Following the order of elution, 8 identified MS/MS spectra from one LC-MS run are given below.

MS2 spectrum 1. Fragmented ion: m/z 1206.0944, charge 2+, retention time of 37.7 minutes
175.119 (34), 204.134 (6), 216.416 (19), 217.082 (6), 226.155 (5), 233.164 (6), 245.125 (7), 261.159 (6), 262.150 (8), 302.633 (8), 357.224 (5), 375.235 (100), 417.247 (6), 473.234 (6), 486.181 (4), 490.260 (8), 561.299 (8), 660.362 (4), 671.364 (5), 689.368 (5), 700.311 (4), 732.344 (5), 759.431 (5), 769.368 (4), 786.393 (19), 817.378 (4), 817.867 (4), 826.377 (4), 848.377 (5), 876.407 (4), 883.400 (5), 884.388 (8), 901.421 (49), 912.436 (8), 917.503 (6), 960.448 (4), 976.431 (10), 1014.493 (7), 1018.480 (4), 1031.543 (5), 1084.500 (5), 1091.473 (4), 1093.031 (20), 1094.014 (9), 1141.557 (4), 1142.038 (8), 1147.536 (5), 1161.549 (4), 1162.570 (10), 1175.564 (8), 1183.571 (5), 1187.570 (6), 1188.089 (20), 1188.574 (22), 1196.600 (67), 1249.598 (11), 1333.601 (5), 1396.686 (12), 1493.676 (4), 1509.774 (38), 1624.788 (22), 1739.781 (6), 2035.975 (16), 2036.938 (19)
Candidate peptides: {"KPGMTRDDLFSMNASVVADLSR isolated at M+1": 0.99}
Explained intensity: 71%; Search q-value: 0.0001; Residues whose order the peaks leave open: G3-R6, A14-S15
Explained peaks: 375.235 = y3 | 1196.600 = precursor-H2O(2+) | 901.421 = b8 | 1509.774 = y14 | 175.119 = y1 | 1624.788 = y15 | 1093.031 = y20(2+) | 786.393 = b7 | 2035.975 = b19 | 1396.686 = y13 | 1249.598 = y12 | 1162.570 = y11 | 490.260 = y4 | 561.299 = y5 | 884.388 = b8-NH3 | 262.150 = y2 | 1014.493 = b9 | 245.125 = y2-NH3 | 917.503 = y9 | 233.164 = int(LF-CO) | 261.159 = int(LF) | 473.234 = y4-NH3 | 671.364 = b6 | 1031.543 = y10 | 226.155 = b2 | 1084.500 = y20-NH3(2+) | 357.224 = y3-H2O | 759.431 = y7 | 883.400 = b8-H2O | 1141.557 = y21(2+) | 1018.480 = b19(2+) | 660.362 = y6 | 817.867 = b15-NH3(2+) | 1493.676 = b13 | 826.377 = b15(2+) | 769.368 = b7-NH3 | 817.378 = b15-H2O(2+)

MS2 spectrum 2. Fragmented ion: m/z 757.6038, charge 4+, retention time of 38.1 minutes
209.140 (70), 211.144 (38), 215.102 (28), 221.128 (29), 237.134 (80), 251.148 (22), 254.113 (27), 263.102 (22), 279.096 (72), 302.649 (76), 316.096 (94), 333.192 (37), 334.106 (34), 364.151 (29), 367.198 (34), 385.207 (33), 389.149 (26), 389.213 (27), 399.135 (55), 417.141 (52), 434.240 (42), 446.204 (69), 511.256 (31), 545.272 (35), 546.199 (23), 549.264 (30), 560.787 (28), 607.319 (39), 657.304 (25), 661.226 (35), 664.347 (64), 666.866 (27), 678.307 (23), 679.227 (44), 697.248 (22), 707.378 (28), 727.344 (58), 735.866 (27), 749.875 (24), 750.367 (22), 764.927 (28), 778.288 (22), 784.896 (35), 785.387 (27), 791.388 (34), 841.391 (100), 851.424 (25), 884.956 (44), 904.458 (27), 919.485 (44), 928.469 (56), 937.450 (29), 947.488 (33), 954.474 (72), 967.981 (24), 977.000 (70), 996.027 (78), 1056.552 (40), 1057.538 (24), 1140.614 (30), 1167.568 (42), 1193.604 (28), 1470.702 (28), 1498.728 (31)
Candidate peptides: {"EGM[Oxidation]TFDVYDPSSLVFEHHKLEDTWK isolated at M+1": 0.99}
Explained intensity: 30%; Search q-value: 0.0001; Organism: Echinococcus multilocularis; Residues whose order the peaks leave open: E1-M3, T4-D6, V7-D9, S12-L13, V14-E16, W24-K25
Explained peaks: 316.096 = b3-H2O | 977.000 = y16(2+) | 928.469 = y15(2+) | 417.141 = b4-H2O | 884.956 = y14(2+) | 919.485 = y7 | 434.240 = y3 | 1056.552 = y8 | 333.192 = y2 | 784.896 = y12(2+) | 791.388 = y6 | 334.106 = b3 | 385.207 = int(PSSL) | 549.264 = y4 | 364.151 = int(TFD) | 1193.604 = y9 | 967.981 = y16-H2O(2+) | 678.307 = y5 | 697.248 = b6

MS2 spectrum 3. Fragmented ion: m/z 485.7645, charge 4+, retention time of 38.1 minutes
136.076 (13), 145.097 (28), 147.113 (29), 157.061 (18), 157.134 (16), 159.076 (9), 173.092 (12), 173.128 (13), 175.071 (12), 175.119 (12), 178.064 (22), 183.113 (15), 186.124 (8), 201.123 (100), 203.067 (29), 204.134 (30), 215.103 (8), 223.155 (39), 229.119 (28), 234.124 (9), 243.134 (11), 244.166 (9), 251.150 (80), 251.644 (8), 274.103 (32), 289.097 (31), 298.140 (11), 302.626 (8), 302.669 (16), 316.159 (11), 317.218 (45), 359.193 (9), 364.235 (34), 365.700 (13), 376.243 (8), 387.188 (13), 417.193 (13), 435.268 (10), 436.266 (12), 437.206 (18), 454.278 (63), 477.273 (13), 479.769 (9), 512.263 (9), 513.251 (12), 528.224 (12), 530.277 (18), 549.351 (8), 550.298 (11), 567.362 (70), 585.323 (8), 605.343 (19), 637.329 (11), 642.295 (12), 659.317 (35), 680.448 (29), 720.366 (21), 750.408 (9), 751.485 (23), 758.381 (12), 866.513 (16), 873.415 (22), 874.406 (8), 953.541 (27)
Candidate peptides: {"C[Carbamidomethyl]QKLEVDLSDAIIHLGK isolated at M+1": 0.99}
Explained intensity: 74%; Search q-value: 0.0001; Organism: Echinococcus multilocularis; Residues whose order the peaks leave open: C1-Q2
Explained peaks: 201.123 = int(LS) | 251.150 = int(IH) | 567.362 = y5 | 454.278 = y4 | 317.218 = y3 | 223.155 = int(IH-CO) | 659.317 = b5 | 364.235 = int(IIH) | 274.103 = int(SDA) | 289.097 = b2 | 204.134 = y2 | 147.113 = y1 | 680.448 = y6 | 203.067 = int(SD) | 229.119 = int(EV) | 953.541 = y9 | 751.485 = y7 | 873.415 = b7 | 530.277 = b4 | 437.206 = b7(2+) | 866.513 = y8 | 183.113 = int(LS-H2O) | 417.193 = b3 | 173.128 = int(LS-CO) | 387.188 = int(LSDA) | 477.273 = y9(2+) | 175.071 = int(SD-CO) | 513.251 = b4-NH3 | 436.266 = y4-H2O | 642.295 = b5-NH3 | 758.381 = b6 | 243.134 = int(LE) | 435.268 = int(AIIH) | 512.263 = b4-H2O | 376.243 = y7(2+) | 215.103 = int(VD) | 186.124 = y2-H2O

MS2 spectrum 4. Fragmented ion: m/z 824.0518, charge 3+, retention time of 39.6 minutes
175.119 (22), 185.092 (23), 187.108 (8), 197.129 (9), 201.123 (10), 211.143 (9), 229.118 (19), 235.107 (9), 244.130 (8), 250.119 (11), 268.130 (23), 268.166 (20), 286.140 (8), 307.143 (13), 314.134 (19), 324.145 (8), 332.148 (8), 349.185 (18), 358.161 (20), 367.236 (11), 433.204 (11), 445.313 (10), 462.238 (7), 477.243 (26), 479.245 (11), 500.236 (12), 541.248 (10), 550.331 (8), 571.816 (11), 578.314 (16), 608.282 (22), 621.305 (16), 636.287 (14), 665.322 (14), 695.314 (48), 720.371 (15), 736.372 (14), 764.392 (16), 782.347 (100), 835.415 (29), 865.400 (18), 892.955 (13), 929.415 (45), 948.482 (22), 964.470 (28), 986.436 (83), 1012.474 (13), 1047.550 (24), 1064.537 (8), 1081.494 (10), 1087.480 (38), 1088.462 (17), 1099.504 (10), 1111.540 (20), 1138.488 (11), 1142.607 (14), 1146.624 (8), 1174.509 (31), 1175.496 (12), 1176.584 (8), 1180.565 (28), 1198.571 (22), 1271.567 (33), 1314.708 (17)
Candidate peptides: {"VPLMHWAEFSPSTGFSSMQSSR isolated at M+1": 0.99}
Explained intensity: 59%; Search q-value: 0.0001; Organism: Echinococcus multilocularis; Residues whose order the peaks leave open: V1-P2, L3-H5, A7-E8
Explained peaks: 782.347 = y7 | 986.436 = y9 | 695.314 = y6 | 929.415 = y8 | 1087.480 = y10 | 1271.567 = y12 | 1174.509 = y11 | 964.470 = b8 | 1180.565 = b10-H2O | 477.243 = y4 | 268.130 = int(PST-H2O) | 185.092 = int(SP) | 1198.571 = b10 | 608.282 = y5 | 175.119 = y1 | 1111.540 = b9 | 349.185 = y3 | 578.314 = b5 | 764.392 = b6 | 636.287 = y12(2+) | 665.322 = int(PLMHW) | 479.245 = int(PLMH) | 197.129 = b2 | 235.107 = int(FS) | 211.143 = int(PL) | 286.140 = int(PST) | 324.145 = int(HW)

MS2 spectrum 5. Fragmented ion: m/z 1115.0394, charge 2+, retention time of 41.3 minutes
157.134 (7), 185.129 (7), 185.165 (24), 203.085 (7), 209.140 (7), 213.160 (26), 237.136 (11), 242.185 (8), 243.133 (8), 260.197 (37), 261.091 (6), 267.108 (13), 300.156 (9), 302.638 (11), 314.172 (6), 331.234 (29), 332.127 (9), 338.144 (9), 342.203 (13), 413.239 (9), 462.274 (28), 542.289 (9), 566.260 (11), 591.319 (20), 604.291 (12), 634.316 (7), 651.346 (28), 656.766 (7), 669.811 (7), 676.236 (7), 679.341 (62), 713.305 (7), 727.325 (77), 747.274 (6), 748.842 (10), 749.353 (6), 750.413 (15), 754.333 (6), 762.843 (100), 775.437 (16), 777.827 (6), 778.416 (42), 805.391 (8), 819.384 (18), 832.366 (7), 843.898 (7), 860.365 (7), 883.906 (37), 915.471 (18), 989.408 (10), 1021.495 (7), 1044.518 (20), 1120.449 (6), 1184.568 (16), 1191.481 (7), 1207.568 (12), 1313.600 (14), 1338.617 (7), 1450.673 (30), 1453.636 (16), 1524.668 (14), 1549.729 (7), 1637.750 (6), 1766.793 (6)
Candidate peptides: {"LVEAEHVHEYMDAIEMALK isolated at M+1": 0.99}
Explained intensity: 87%; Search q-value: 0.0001; Organism: Echinococcus multilocularis; Residues whose order the peaks leave open: L1-V2, L18-K19
Explained peaks: 762.843 = b13(2+) | 727.325 = b12(2+) | 679.341 = b6 | 778.416 = b7 | 883.906 = b15(2+) | 260.197 = y2 | 1450.673 = y12 | 331.234 = y3 | 651.346 = a6 | 462.274 = y4 | 213.160 = b2 | 185.165 = a2 | 1044.518 = b9 | 591.319 = y5 | 819.384 = b14(2+) | 915.471 = b8 | 1184.568 = y10 | 1453.636 = b12 | 775.437 = y7 | 750.413 = a7 | 1313.600 = y11 | 1524.668 = b13 | 267.108 = int(EH) | 342.203 = b3 | 1207.568 = b10 | 604.291 = b10(2+) | 237.136 = int(HV) | 300.156 = int(VEA) | 338.144 = int(AEH) | 542.289 = b5 | 413.239 = b4 | 332.127 = int(EMA) | 242.185 = y2-H2O | 243.133 = int(IE) | 669.811 = b11(2+) | 843.898 = y14(2+) | 203.085 = int(MA) | 1549.729 = y13 | 157.134 = int(AI-CO) | 1338.617 = b11 | 209.140 = int(HV-CO) | 1021.495 = y9 | 185.129 = int(AI) | 261.091 = int(EM) | 1766.793 = b15 | 314.172 = int(AIE) | 1637.750 = b14

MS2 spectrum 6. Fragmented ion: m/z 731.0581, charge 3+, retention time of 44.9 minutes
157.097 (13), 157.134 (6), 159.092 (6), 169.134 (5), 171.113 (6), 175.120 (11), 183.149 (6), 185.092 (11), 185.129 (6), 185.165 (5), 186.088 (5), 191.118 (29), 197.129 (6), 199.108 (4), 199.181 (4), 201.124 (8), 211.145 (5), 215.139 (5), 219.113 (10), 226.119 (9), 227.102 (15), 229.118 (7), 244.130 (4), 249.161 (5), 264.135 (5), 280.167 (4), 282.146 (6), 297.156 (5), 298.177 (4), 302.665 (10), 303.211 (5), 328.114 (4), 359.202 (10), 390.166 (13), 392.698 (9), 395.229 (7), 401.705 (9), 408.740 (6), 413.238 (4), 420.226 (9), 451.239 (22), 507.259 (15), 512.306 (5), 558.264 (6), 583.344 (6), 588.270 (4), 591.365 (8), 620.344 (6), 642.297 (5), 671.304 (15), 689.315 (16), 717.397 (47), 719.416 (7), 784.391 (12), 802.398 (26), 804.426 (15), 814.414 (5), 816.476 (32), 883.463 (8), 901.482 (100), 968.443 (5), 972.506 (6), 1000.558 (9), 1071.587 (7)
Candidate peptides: {"AFPEYPTTIVAVPSPLSC[Carbamidomethyl]LK isolated at M+1": 0.90}
Explained intensity: 61%; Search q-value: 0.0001; Organism: Echinococcus multilocularis; Residues whose order the peaks leave open: A1-F2, P3-V10, C18-K20
Explained peaks: 901.482 = y8 | 717.397 = y6 | 191.118 = a2 | 689.315 = int(PEYPTT) | 507.259 = y4 | 804.426 = y7 | 227.102 = int(PE) | 390.166 = int(PEY) | 157.097 = int(PS-CO) | 185.092 = int(PS) | 219.113 = b2 | 359.202 = y6(2+) | 1000.558 = y9 | 420.226 = y3 | 201.124 = int(LS) | 883.463 = y8-H2O | 395.229 = int(PSPL) | 1071.587 = y10 | 197.129 = int(VP) | 620.344 = y5 | 282.146 = int(PSP) | 171.113 = int(VA) | 183.149 = int(PL-CO) | 583.344 = int(PTTIVA) | 169.134 = int(VP-CO) | 215.139 = int(TI) | 211.145 = int(PL) | 512.306 = int(PTTIV) | 264.135 = int(PSP-H2O) | 199.108 = int(PT) | 413.238 = int(PTTI) | 298.177 = int(SPL) | 588.270 = int(PEYPT) | 280.167 = int(SPL-H2O)

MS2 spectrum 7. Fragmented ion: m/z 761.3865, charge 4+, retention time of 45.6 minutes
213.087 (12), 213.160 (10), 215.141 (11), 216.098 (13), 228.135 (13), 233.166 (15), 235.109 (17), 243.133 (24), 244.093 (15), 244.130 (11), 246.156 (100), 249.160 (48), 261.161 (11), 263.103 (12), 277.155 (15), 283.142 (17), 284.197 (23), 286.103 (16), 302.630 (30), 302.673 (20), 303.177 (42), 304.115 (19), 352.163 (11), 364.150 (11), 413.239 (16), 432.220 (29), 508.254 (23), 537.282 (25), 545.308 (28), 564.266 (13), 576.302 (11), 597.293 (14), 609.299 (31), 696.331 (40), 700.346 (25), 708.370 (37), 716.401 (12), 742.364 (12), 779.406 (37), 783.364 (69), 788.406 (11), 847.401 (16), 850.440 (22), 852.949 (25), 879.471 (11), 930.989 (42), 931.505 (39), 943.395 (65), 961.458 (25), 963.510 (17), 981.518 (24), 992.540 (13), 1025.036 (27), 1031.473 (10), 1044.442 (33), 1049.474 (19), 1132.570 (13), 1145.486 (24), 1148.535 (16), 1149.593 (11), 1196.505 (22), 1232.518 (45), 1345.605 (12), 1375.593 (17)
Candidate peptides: {"SVGGSVGAYSQSTGVELVREDIAAYIEQR isolated at M+1": 0.90}
Explained intensity: 28%; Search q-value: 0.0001; Organism: Echinococcus multilocularis; Residues whose order the peaks leave open: S1-G3, G4-Y9, S10-Q11, G14-V15, E16-D21, Q28-R29
Explained peaks: 303.177 = y2 | 930.989 = y16(2+) | 708.370 = y5 | 779.406 = y6 | 432.220 = y3 | 545.308 = y4 | 1025.036 = y18(2+) | 852.949 = y14(2+) | 981.518 = y17(2+) | 850.440 = y7 | 283.142 = b4-H2O | 963.510 = y8 | 847.401 = b10-H2O | 597.293 = b8-H2O | 1132.570 = y20(2+) | 228.135 = int(VGA) | 244.130 = b3 | 1031.473 = b21-NH3(2+)

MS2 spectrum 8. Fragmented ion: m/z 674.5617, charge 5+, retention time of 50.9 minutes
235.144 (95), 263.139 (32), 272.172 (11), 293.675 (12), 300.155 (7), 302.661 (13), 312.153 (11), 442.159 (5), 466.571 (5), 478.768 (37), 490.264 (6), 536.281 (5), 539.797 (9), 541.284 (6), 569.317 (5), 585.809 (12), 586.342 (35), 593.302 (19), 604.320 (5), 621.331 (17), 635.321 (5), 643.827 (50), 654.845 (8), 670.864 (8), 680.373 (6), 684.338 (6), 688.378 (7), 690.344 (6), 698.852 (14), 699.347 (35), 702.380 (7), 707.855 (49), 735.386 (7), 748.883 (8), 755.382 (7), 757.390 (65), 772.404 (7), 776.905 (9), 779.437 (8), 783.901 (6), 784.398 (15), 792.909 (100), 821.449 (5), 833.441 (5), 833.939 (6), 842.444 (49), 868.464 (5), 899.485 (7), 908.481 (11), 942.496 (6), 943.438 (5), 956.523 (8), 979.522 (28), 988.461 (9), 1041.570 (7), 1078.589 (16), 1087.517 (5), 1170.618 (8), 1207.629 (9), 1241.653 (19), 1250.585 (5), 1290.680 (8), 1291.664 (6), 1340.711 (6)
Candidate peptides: {"YVSAATVHLVEAVETLVAVQTNDALADSARPR isolated at M+2": 0.99}
Explained intensity: 76%; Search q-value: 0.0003; Organism: Echinococcus multilocularis; Residues whose order the peaks leave open: Y1-V2, S3-L9, T15-L16, T21-N22, A24-L25, A26-D27, S28-R30, P31-R32
Explained peaks: 792.909 = y15(2+) | 235.144 = a2 | 757.390 = y14(2+) | 643.827 = y12(2+) | 707.855 = y13(2+) | 842.444 = b16(2+) | 478.768 = y9(2+) | 586.342 = y5 | 699.347 = y13-NH3(2+) | 263.139 = b2 | 1241.653 = b12 | 621.331 = b12(2+) | 784.398 = y15-NH3(2+) | 698.852 = y13-H2O(2+) | 293.675 = y5(2+) | 585.809 = b11(2+) | 272.172 = y2 | 776.905 = b15-H2O(2+) | 1170.618 = b11 | 748.883 = y14-NH3(2+) | 956.523 = y9 | 670.864 = b13(2+) | 772.404 = y7 | 755.382 = y7-NH3 | 300.155 = int(VEA) | 1041.570 = b10 | 735.386 = b14(2+) | 783.901 = y15-H2O(2+) | 833.939 = b16-H2O(2+)+i | 684.338 = y6-NH3 | 1340.711 = b13 | 942.496 = b9 | 569.317 = y5-NH3 | 833.441 = b16-H2O(2+) | 868.464 = y8-NH3 | 536.281 = y10(2+)

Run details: This sample is of Echinococcus multilocularis origin. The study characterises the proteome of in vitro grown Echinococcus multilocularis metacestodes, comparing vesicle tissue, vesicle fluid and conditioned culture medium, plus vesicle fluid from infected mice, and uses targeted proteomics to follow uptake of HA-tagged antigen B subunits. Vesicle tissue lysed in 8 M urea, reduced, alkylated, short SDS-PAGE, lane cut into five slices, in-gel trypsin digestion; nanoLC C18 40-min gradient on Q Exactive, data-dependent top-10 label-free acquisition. Sample conditions: material: metacestode vesicle tissue; method: nanoLC C18, Q Exactive, data-dependent label-free. Enzyme: trypsin. Ion dissociation was performed by HCD.